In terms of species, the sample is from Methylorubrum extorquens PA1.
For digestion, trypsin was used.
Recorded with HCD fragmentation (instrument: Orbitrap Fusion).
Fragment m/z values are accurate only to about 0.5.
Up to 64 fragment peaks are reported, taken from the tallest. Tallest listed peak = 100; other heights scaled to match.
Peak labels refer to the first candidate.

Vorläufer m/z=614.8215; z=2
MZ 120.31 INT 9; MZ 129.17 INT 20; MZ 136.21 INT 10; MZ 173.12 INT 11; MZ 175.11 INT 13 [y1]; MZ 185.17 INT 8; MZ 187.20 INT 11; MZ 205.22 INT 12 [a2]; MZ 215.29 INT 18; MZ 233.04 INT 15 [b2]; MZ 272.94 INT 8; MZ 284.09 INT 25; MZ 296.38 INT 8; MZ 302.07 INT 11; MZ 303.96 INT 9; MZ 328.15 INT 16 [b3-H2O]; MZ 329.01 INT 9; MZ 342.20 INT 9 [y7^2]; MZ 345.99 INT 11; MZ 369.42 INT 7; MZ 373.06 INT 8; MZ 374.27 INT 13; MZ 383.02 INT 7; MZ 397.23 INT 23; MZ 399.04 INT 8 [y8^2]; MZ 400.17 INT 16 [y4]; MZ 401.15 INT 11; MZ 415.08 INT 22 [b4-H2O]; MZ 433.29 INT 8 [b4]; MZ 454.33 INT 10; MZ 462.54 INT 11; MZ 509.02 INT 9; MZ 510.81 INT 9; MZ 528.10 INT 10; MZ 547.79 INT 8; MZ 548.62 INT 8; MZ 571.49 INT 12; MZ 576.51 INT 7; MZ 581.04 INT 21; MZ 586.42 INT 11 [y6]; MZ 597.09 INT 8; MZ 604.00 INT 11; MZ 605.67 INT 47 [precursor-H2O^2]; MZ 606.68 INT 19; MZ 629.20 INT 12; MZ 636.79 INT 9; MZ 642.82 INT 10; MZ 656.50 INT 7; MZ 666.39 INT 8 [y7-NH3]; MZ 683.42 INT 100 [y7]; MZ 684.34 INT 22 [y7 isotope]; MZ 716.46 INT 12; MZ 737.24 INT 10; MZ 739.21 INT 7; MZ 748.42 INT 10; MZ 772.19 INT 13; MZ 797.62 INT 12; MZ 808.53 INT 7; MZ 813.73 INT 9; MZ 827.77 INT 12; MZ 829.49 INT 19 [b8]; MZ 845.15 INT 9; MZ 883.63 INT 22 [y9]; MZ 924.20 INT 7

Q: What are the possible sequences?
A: MTISLPGEPGAR
Match confidence: 0.99
Next best: none in contention

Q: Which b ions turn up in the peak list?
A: b2, b4 and b8.

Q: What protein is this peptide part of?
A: Cellulose biosynthesis protein BcsN (TK0001_4695, A0A2N9AVL6), residues 185 to 196.

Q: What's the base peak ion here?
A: The identity of the m/z 683.42 peak is y7: the last 7 residues (PGEPGAR), charge 1+.

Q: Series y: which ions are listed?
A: y1, y4, y6, y7, y8 and y9.